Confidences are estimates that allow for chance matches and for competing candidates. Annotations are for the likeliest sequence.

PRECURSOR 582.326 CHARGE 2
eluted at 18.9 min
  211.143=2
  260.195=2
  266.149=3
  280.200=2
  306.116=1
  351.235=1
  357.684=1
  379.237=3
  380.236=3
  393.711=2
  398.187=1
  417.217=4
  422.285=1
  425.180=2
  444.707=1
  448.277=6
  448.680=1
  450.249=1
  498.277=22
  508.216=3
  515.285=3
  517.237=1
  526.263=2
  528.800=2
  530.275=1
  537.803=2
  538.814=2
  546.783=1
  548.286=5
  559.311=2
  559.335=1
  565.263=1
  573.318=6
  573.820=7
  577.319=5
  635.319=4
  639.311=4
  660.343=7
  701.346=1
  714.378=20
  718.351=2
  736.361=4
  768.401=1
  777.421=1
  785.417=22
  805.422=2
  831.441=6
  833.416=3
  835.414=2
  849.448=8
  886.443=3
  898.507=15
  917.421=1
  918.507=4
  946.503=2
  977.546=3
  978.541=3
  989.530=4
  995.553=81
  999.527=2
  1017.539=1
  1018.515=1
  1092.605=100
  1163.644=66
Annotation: y2 (260.195), y4 (448.277), y5 (577.319), y6 (714.378), y7 (785.417), y8 (898.507), y9 (995.553), y9^2 (498.277), y10 (1092.605), b3 (266.149), b4 (379.237), b10 (1017.539), y5-H2O (559.311), y9-H2O (977.546), y10-H2O^2 (537.803), b9-H2O (886.443), b10-H2O (999.527), parent-H2O^2 (573.318), parent (1163.644), internal-PI (211.143), internal-AHES (425.180), internal-PIAHE (548.286), internal-PIAHES (635.319), parent-H2O^2 iso1 (573.820), y9-H2O iso1 (978.541)
Peptide matches: {"APPIAHESTLK": "99%"}
Molecular formula: C52H86N14O16
Explained intensity: 81%
Bond coverage: 9 of 10
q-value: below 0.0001
Protein match: peptidylprolyl isomerase (CCNA_01030, A0A0H3C5B3)
Observed mass: 1162.637 Da

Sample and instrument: Source species: Caulobacter vibrioides NA1000. Protease for the digest: trypsin. The data come from timsTOF Pro.